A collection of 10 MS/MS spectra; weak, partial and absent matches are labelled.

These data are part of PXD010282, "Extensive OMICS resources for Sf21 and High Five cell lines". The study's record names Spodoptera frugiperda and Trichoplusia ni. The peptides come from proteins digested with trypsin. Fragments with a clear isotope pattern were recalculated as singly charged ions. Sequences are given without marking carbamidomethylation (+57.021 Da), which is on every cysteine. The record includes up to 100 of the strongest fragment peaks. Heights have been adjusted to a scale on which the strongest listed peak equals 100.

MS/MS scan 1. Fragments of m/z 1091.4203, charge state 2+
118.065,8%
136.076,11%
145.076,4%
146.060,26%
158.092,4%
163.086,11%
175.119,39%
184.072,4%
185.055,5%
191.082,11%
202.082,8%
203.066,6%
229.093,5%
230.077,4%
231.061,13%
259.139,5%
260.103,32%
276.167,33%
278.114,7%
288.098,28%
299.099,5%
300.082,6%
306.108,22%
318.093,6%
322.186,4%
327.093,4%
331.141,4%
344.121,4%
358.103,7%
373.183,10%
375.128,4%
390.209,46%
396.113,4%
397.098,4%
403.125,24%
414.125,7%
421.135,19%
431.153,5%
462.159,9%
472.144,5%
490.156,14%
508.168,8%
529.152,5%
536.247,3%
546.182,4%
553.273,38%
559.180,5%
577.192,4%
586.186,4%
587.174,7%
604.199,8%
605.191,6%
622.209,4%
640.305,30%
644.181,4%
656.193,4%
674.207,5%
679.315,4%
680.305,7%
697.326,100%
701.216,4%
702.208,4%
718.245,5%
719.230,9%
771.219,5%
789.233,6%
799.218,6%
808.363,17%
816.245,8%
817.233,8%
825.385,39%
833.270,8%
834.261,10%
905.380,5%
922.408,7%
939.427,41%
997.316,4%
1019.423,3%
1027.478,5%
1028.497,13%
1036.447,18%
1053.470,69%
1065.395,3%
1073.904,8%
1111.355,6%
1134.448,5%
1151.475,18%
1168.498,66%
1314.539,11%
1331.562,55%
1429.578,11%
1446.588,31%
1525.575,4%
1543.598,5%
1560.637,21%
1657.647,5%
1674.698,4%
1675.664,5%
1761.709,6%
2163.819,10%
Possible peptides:
1) W[Trp->Kynurenin]DDSNNDYDNNQGSYNTR	probable, 90%
Modified residues: oxidation to kynurenine on W1; Elemental formula: C87H120N28O39; Calculated mass: 2180.8267 Da; Error: -0.3 ppm
Identified fragments:
136.076  Imm-Y
158.092  y1-17
163.086  a1
175.119  y1
184.072  SN-18 internal
185.055  DS-18 internal
202.082  SN internal
203.066  DS internal
229.093  NN internal
230.077  ND internal
231.061  DD internal
259.139  y2-17
276.167  y2
278.114  a2
288.098  b2-18
300.082  DDS-18 internal
306.108  b2
318.093  DDS internal
344.121  NND internal
373.183  y3-17
390.209  y3
403.125  b3-18
421.135  b3
431.153  DSNN internal
490.156  b4-18
508.168  b4
536.247  y4-17
553.273  y4
604.199  b5-18
622.209  b5
640.305  y5
679.315  y6-18
680.305  y6-17
697.326  y6
718.245  b6-18
719.230  b6-17
808.363  y7-17
825.385  y7
833.270  b7-18
834.261  b7-17
922.408  y8-17
939.427  y8
997.316  b8-17
1036.447  y9-17
1053.470  y9
1111.355  b9-18
1151.475  y10-17
1168.498  y10
1314.539  y11-17
1331.562  y11
1446.588  y12
1543.598  y13-17
1560.637  y13
1657.647  y14-17
1761.709  y15

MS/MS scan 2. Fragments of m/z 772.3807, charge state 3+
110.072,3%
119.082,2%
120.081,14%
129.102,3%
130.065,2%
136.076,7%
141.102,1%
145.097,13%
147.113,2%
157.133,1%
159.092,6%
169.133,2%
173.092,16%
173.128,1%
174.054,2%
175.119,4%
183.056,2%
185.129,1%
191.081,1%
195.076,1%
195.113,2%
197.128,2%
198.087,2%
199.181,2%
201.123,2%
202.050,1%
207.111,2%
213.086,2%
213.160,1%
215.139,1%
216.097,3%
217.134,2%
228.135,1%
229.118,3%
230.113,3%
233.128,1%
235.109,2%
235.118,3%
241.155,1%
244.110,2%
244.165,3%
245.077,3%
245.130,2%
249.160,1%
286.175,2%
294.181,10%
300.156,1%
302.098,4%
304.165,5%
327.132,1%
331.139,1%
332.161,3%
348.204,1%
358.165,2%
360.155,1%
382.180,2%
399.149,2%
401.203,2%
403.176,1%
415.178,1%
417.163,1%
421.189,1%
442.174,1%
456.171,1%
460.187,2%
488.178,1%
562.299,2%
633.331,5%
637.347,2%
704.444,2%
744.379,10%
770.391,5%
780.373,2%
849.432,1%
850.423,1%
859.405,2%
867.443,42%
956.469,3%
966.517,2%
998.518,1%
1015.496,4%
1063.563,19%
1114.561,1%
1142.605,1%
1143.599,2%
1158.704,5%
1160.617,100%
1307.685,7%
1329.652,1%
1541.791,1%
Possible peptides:
1) TAIDEGWSFFPPVPHATQSAR with an M+1 precursor	confident, 99%
Modified residues: none; Elemental formula: C106H152N28O31; Calculated mass: 2313.1178 Da
Identified fragments:
110.072  Imm-H
120.081  Imm-F
145.097  a2
157.133  AI-28 internal
159.092  Imm-W
169.133  PV-28 internal
173.092  b2
175.119  y1
185.129  AI internal
195.113  PP internal
197.128  PV internal
198.087  QS-18 internal
201.123  ID-28 internal
207.111  SF-28 internal
216.097  QS internal
217.134  FP-28 internal
229.118  ID internal
230.113  TQ internal
235.109  SF internal
235.118  PH internal
244.110  GW internal
245.077  DE internal
245.130  FP internal
286.175  b3
294.181  PPV internal
300.156  AID internal
302.098  DEG internal
331.139  GWS internal
401.203  b4
403.176  WSF-18 internal
421.189  WSF internal
488.178  DEGW internal
562.299  y5
633.331  y6
770.391  y7
849.432  y8-18
850.423  y8-17
867.443  y8
966.517  y9
1063.563  y10
1142.605  y11-18
1143.599  y11-17
1160.617  y11
1307.685  y12
1541.791  y14

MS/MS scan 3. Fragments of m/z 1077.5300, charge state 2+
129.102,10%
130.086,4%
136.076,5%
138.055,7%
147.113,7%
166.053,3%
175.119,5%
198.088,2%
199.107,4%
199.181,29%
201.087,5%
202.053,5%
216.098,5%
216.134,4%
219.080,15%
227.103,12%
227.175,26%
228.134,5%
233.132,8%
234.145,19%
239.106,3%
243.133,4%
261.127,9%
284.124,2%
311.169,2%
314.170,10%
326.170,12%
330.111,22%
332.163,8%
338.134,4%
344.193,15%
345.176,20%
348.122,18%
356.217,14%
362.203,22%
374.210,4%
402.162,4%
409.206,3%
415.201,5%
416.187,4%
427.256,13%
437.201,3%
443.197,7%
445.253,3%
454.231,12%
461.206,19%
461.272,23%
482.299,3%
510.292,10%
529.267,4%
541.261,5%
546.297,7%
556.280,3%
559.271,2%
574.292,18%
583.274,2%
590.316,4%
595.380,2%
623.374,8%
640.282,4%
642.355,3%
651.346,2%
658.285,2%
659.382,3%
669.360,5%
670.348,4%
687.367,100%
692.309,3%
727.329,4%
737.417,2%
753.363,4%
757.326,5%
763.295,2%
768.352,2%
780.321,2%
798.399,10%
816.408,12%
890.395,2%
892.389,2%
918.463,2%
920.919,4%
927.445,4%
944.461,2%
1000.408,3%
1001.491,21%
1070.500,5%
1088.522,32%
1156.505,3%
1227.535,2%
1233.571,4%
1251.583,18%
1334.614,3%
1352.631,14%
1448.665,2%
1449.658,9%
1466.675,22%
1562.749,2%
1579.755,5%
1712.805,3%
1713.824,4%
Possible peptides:
1) LLEAM[Oxidation]INTYSGQEPEVQSK with an M+1 precursor	confident, 99%
Modified residues: oxidation on M5; Elemental formula: C92H149N23O34S; Calculated mass: 2152.0358 Da
Identified fragments:
129.102  y1-18
130.086  y1-17
136.076  Imm-Y
147.113  y1
198.088  NT-18 internal
199.107  EP-28 internal
199.181  a2
201.087  EA internal
216.098  NT internal
216.134  y2-18
219.080  AM[Oxidation] internal
227.103  EP internal
227.175  b2
228.134  IN internal
233.132  M[Oxidation]I-28 internal
234.145  y2
243.133  LE internal
261.127  M[Oxidation]I internal
314.170  LEA internal
326.170  PEV internal
330.111  EAM[Oxidation]-18 internal
332.163  AM[Oxidation]I internal
344.193  y3-18
345.176  y3-17
348.122  EAM[Oxidation] internal
356.217  b3
362.203  y3
402.162  SGQE internal
427.256  b4
454.231  PEVQ internal
461.206  LEAM[Oxidation] internal
461.272  y4
510.292  b5-64
541.261  PEVQS internal
546.297  a5
556.280  b5-18
574.292  b5
590.316  y5
623.374  b6-64
659.382  a6
669.360  b6-18
687.367  b6
737.417  b7-64
798.399  y7-18
816.408  y7
927.445  y8-17
944.461  y8
1001.491  y9
1088.522  y10
1233.571  y11-18
1251.583  y11
1334.614  y12-18
1352.631  y12
1448.665  b13-18
1449.658  b13-17
1466.675  b13
1579.755  y14

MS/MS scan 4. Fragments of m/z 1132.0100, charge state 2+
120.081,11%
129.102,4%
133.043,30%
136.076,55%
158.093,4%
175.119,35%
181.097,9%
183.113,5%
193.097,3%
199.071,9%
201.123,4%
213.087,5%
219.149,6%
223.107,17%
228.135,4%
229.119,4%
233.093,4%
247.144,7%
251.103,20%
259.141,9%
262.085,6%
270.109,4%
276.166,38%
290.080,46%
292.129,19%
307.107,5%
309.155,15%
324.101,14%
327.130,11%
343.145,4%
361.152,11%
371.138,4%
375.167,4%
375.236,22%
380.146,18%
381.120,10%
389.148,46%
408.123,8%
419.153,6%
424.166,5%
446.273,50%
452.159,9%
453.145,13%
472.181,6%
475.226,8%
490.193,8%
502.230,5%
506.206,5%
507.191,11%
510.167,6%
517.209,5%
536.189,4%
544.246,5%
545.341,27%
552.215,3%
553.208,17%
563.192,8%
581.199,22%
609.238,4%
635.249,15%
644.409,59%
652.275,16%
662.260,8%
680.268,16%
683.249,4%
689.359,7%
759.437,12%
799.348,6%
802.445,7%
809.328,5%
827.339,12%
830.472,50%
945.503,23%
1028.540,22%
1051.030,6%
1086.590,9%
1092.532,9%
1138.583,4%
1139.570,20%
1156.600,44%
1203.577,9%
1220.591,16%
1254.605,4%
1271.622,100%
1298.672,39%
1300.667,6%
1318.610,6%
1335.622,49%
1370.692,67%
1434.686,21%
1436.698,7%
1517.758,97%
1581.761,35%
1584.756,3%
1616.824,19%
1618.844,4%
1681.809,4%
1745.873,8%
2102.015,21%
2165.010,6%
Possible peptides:
1) AGYCEVFVDQM[Oxidation]DADVVAVTR with an M+2 precursor	probable, 90%
Modified residues: oxidation on M11; Elemental formula: C96H149N25O34S2; Calculated mass: 2260.0140 Da
Identified fragments:
120.081  Imm-F
133.043  Imm-C(cam)
136.076  Imm-Y
158.093  y1-17
175.119  y1
259.141  y2-17
276.166  y2
292.129  b3
371.138  CEV-18 internal
375.236  y3
381.120  GYC internal
389.148  CEV internal
424.166  a4
446.273  y4
452.159  b4
453.145  YCE internal
490.193  VDQM[Oxidation] internal
510.167  GYCE internal
545.341  y5
552.215  YCEV internal
553.208  a5
563.192  b5-18
581.199  b5
644.409  y6
652.275  a6
662.260  b6-18
680.268  b6
759.437  y7
799.348  a7
809.328  b7-18
827.339  b7
830.472  y8
945.503  y9
1028.540  y10-64
1092.532  y10
1156.600  y11-64
1203.577  y11-17
1220.591  y11
1271.622  y12-64
1335.622  y12
1370.692  y13-64
1434.686  y13
1517.758  y14-64
1581.761  y14
1616.824  y15-64
1745.873  y16-64

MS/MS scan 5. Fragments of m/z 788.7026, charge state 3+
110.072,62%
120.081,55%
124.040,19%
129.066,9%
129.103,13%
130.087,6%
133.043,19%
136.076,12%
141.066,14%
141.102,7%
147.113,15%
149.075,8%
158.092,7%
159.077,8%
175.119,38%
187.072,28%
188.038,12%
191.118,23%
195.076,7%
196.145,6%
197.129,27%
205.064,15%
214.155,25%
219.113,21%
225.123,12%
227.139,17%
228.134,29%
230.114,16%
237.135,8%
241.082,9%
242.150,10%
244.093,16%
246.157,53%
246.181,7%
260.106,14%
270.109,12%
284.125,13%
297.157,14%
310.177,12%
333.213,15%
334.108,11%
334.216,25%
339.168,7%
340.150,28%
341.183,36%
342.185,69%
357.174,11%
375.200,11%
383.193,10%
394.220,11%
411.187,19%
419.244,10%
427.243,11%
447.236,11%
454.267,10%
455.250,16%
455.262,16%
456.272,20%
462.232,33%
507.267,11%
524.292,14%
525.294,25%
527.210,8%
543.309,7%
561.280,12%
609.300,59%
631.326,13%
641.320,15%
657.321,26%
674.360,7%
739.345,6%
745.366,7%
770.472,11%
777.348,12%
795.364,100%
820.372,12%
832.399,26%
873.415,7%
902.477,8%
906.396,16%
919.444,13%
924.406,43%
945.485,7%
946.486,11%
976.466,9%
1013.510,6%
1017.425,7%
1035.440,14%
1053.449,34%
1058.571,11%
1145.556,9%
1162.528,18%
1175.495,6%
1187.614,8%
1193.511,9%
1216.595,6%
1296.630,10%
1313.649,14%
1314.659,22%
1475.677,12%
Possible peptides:
1) QLDAFTQSCPADQDIINHYK	confident, 99%
Modified residues: only the fixed ones; Elemental formula: C102H154N28O35S; Calculated mass: 2363.0852 Da; Error: +0.3 ppm; Specificity: one end was not made by the enzyme
Identified fragments:
110.072  Imm-H
120.081  Imm-F
129.103  y1-18
130.087  y1-17
133.043  Imm-C(cam)
136.076  Imm-Y
147.113  y1
214.155  a2
225.123  b2-17
242.150  b2
284.125  PAD internal
310.177  y2
339.168  b3-18
340.150  b3-17
357.174  b3
411.187  b4-17
447.236  y3
527.210  PADQD internal
561.280  y4
657.321  y11^2
674.360  y5
873.415  b8-18
902.477  y7
1013.510  y8-17
1145.556  y9
1216.595  y10
1296.630  y11-17
1313.649  y11
1314.659  y11 13C

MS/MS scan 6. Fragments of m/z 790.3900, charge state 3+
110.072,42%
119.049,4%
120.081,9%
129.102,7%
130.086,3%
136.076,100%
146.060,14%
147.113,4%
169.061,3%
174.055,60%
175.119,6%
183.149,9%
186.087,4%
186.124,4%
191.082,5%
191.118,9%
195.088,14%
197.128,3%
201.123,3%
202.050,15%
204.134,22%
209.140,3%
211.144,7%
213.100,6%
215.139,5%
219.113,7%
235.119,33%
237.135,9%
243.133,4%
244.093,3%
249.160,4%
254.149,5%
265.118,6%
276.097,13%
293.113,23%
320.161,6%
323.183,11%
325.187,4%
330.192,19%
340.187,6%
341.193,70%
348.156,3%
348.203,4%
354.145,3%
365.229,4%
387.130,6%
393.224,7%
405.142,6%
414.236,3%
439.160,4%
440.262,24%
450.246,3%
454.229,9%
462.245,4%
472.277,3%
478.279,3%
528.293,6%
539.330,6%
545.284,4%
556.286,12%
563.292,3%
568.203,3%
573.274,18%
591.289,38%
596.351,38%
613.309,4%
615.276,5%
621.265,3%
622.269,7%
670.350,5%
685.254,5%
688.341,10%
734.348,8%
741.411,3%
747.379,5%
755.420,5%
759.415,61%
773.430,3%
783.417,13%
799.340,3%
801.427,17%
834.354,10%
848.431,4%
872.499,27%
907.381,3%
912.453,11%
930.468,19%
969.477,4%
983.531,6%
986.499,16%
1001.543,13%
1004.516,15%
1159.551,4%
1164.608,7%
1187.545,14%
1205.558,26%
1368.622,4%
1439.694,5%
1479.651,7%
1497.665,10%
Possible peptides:
1) HPLNEPLEGW[Dioxidation]YEIYGVVHGK	probable, 90%
Modified residues: dioxidation on W10; Elemental formula: C110H157N27O32; Calculated mass: 2368.1488 Da; Error: -0.3 ppm
Identified fragments:
110.072  Imm-H
129.102  y1-18
130.086  y1-17
136.076  Imm-Y
147.113  y1
183.149  PL-28 internal
186.124  y2-18
195.088  HG internal
204.134  y2
209.140  VH-28 internal
211.144  PL internal
215.139  LE-28 internal
235.119  b2
237.135  VH internal
243.133  LE internal
244.093  NE internal
265.118  YE-28 internal
276.097  GW[Dioxidation] internal
293.113  YE internal
320.161  YGV internal
323.183  y3-18
325.187  PLN internal
330.192  b3-18
340.187  EPL internal
341.193  y3
348.203  b3
387.130  EGW[Dioxidation]-18 internal
393.224  GVVH internal
405.142  EGW[Dioxidation] internal
439.160  GW[Dioxidation]Y internal
440.262  y4
454.229  PLNE internal
462.245  b4
539.330  y5
563.292  a5
568.203  EGW[Dioxidation]Y internal
573.274  b5-18
591.289  b5
596.351  y6
615.276  PLEGW[Dioxidation] internal
688.341  b6
759.415  y7
773.430  a7
783.417  b7-18
801.427  b7
872.499  y8
912.453  b8-18
930.468  b8
969.477  b9-18
983.531  y9-18
1001.543  y9
1164.608  y10
1187.545  b10-18
1205.558  b10
1368.622  b11
1439.694  y12
1479.651  b12-18
1497.665  b12

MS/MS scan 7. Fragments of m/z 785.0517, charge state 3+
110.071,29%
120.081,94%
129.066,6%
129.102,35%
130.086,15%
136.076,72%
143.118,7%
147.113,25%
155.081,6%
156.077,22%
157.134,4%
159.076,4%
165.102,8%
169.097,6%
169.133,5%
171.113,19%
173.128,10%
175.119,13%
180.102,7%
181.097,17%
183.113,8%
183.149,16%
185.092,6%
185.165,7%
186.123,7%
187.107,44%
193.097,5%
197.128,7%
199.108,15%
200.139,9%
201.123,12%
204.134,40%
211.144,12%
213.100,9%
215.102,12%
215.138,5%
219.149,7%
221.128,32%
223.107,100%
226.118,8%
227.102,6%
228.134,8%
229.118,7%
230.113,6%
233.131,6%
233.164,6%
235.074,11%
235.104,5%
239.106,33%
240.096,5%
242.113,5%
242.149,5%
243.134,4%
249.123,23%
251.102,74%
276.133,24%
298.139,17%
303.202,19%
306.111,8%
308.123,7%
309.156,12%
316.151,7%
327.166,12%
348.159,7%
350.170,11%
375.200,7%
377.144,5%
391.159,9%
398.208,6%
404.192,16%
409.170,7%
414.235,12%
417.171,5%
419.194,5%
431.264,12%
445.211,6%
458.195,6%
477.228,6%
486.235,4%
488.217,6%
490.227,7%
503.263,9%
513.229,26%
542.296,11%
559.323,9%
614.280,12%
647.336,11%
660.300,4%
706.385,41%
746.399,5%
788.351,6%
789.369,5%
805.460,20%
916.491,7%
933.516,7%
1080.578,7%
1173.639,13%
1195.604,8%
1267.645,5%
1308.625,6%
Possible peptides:
1) SYVSGYTPTQADFQVFQQVGK with an M+3 precursor	confident, 98%
Modified residues: none; Elemental formula: C107H156N26O34; Calculated mass: 2349.1277 Da
Identified fragments:
120.081  Imm-F
129.102  y1-18
130.086  y1-17
136.076  Imm-Y
147.113  y1
171.113  TP-28 internal
181.097  TP-18 internal
186.123  y2-18
187.107  y2-17
199.108  TP internal
200.139  QV-28 internal
204.134  y2
223.107  a2
228.134  QV internal
230.113  TQ internal
251.102  b2
276.133  FQ internal
303.202  y3
308.123  SGY internal
309.156  PTQ-18 internal
327.166  PTQ internal
350.170  b3
375.200  FQV internal
391.159  DFQ internal
404.192  FQQ internal
409.170  SGYT internal
414.235  y4-17
419.194  b4-18
431.264  y4
490.227  DFQV internal
503.263  QVFQ internal
513.229  PTQAD internal
542.296  y5-17
559.323  y5
660.300  PTQADF internal
706.385  y6
805.460  y7
916.491  y8-17
933.516  y8
1080.578  y9
1195.604  y10

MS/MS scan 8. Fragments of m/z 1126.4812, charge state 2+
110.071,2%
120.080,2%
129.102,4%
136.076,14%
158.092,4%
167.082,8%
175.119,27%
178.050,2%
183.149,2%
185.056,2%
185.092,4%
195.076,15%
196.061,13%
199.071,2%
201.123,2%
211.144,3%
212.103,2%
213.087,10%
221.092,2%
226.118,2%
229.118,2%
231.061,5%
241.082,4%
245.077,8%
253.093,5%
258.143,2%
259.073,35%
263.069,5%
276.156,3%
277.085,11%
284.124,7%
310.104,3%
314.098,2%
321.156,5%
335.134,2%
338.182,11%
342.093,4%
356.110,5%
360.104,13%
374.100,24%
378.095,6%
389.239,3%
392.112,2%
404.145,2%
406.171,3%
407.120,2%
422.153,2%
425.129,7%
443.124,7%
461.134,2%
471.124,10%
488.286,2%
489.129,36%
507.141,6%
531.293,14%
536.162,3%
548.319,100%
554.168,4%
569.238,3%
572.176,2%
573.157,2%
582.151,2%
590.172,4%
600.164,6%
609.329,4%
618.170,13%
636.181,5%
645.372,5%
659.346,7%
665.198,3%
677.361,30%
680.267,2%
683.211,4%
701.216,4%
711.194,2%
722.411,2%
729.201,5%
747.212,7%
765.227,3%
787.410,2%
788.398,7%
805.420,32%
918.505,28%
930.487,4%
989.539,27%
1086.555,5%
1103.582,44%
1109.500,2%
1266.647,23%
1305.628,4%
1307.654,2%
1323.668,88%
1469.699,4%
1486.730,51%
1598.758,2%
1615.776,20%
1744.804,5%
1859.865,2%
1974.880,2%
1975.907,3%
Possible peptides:
1) EM[Oxidation]DDEEYGYNALQEPLYR with an M+1 precursor	confident, 99%
Modified residues: oxidation on M2; Elemental formula: C97H139N23O37S; Calculated mass: 2249.9423 Da
Identified fragments:
136.076  Imm-Y
158.092  y1-17
175.119  y1
183.149  PL-28 internal
211.144  PL internal
213.087  b2-64
221.092  YG internal
231.061  DD internal
245.077  DE internal
259.073  b2-18
263.069  M[Oxidation]D internal
277.085  b2
321.156  y2-17
335.134  GYN internal
338.182  y2
342.093  DDE-18 internal
360.104  DDE internal
374.100  b3-18
378.095  M[Oxidation]DD internal
392.112  b3
404.145  EEY-18 internal
406.171  GYNA internal
422.153  EEY internal
489.129  b4-18
507.141  b4
531.293  y4-17
548.319  y4
618.170  b5-18
636.181  b5
659.346  y5-18
677.361  y5
747.212  b6-18
765.227  b6
787.410  y6-18
788.398  y6-17
805.420  y6
918.505  y7
989.539  y8
1086.555  y9-17
1103.582  y9
1266.647  y10
1323.668  y11
1469.699  y12-17
1486.730  y12
1598.758  y13-17
1615.776  y13
1744.804  y14
1974.880  y16

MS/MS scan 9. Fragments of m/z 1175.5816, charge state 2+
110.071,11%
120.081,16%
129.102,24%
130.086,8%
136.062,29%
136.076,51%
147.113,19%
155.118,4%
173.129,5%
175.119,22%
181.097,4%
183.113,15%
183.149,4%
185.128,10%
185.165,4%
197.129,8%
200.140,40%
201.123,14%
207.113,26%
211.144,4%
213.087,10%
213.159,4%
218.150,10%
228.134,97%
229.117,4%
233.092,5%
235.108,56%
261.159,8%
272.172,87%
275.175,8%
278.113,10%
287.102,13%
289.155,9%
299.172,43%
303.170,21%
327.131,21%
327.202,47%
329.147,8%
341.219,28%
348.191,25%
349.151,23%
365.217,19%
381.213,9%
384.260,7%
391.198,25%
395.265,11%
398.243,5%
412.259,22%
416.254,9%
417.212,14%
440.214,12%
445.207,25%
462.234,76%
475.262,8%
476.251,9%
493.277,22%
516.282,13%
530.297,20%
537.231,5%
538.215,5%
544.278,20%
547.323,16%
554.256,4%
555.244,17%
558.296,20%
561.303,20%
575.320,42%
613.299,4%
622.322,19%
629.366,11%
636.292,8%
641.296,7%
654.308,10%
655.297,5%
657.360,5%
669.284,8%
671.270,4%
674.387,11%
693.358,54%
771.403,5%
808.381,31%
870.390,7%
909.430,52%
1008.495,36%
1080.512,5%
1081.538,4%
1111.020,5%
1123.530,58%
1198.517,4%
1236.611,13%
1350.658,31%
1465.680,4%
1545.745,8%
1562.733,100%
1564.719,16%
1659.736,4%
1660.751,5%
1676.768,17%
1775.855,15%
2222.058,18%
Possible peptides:
1) YAINLVNPN[Deamidated]NIDVTDAEQFAK	probable, 95%
Modified residues: deamidation on N9; Elemental formula: C104H160N26O36; Calculated mass: 2349.1489 Da; Error: -0.1 ppm
Identified fragments:
120.081  Imm-F
129.102  y1-18
130.086  y1-17
136.076  Imm-Y
147.113  y1
185.128  AI internal
185.165  LV-28 internal
200.140  y2-18
201.123  y2-17
207.113  a2
213.087  PN[Deamidated] internal
213.159  LV internal
218.150  y2
228.134  IN internal
229.117  ID internal
235.108  b2
299.172  AIN internal
327.131  NPN[Deamidated] internal
327.202  NLV internal
329.147  AEQ internal
341.219  INL internal
348.191  b3
365.217  y3
440.214  PN[Deamidated]NI internal
445.207  b4-17
462.234  b4
476.251  y4-17
493.277  y4
547.323  a5
555.244  PN[Deamidated]NID internal
558.296  b5-17
575.320  b5
622.322  y5
654.308  PN[Deamidated]NIDV internal
657.360  b6-17
674.387  b6
693.358  y6
771.403  b7-17
808.381  y7
909.430  y8
1008.495  y9
1123.530  y10
1236.611  y11
1350.658  y12
1465.680  y13
1562.733  y14
1659.736  y15-17
1660.751  y15-17 13C
1676.768  y15
1775.855  y16

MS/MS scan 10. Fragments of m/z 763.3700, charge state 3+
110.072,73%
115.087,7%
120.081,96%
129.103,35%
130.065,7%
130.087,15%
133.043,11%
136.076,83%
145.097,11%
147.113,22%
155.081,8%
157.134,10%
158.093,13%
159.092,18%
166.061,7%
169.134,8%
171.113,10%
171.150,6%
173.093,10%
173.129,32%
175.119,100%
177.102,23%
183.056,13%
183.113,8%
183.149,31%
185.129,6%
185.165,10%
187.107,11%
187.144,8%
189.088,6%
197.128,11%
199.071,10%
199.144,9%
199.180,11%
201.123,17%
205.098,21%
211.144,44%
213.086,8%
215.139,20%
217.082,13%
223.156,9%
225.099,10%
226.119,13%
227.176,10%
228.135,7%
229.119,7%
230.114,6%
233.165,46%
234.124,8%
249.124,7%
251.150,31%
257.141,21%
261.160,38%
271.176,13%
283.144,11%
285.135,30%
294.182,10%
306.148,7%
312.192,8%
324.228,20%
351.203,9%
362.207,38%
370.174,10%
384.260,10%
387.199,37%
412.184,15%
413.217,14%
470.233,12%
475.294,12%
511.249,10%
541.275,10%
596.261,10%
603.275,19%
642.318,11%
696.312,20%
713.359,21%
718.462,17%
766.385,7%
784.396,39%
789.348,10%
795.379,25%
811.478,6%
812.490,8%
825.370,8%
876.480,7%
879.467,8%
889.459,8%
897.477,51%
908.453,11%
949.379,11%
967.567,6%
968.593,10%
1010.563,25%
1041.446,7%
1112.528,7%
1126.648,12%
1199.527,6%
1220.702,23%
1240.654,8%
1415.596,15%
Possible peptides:
1) FLVVYLHSESASETQNFCR with an M+1 precursor	unlikely, 35%
Identified fragments:
110.072  Imm-H
120.081  Imm-F
133.043  Imm-C(cam)
136.076  Imm-Y
158.093  y1-17
175.119  y1
233.165  a2
261.160  b2
362.207  VVY internal
475.294  LVVY internal
596.261  y4
825.370  y6
1041.446  y8
1199.527  y10
1415.596  y12